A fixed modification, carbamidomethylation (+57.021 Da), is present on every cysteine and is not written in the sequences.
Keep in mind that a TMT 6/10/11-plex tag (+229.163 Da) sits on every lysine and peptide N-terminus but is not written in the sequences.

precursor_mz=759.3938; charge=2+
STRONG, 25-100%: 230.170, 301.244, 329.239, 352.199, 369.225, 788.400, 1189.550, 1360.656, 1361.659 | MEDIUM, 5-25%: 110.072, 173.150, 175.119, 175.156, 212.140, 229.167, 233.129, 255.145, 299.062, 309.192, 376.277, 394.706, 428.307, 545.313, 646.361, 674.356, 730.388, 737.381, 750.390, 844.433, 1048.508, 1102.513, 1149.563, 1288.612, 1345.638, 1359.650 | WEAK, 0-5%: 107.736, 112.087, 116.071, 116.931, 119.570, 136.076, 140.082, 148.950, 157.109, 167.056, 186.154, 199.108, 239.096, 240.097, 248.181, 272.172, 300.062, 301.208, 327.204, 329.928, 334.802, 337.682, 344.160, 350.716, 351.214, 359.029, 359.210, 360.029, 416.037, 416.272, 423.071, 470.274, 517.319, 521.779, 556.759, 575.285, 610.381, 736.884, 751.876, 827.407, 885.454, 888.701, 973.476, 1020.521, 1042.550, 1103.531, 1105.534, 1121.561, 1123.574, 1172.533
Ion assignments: 175.12 (y1 +R); 272.17 (y2 +P); 369.23 (y3 +P); 470.27 (y4 +T); 730.39 (y6 +PY); 844.43 (y7 +N); 973.48 (y8 +E); 1102.51 (y9 +E); 1189.55 (y10 +S); 329.24 (b1 +V); 416.27 (b2 +S); 545.31 (b3 +E); 674.36 (b4 +E); 788.40 (b5 +N); 885.45 (b6 +P); 1048.51 (b7 +Y); 1149.56 (b8 +T); 157.11 (y1-H2O); 255.15 (y2-NH3); 351.21 (y3-H2O); 352.20 (y3-NH3); 827.41 (y7-NH3); 1172.53 (y10-NH3); 301.24 (a1); 517.32 (a3); 646.36 (a4); 1020.52 (a7); 750.39 (precursor-H2O++); 199.11 (internal TP); 112.09 (immonium R-NH3); 136.08 (immonium Y); 230.17 (whole tag)
Best match: VSEENPYTPPR
ID confidence: 0.99
Mods: only the fixed ones
Precursor mass error: +0.4 ppm
Intensity explained: 65%
Bond coverage: 10 of 10
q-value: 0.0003
Source protein: Multiple EGF like domains 8 (MEGF8, A0A669EPQ2)
Location: 206-216
Observed mass: 1516.773 Da
Order not shown by the fragments: none

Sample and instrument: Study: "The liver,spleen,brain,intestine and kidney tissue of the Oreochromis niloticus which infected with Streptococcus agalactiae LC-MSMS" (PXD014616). Organism: Oreochromis niloticus niloticus. Sample details: fraction: 5. Protease: trypsin. Instrument = Q Exactive; fragmentation = HCD.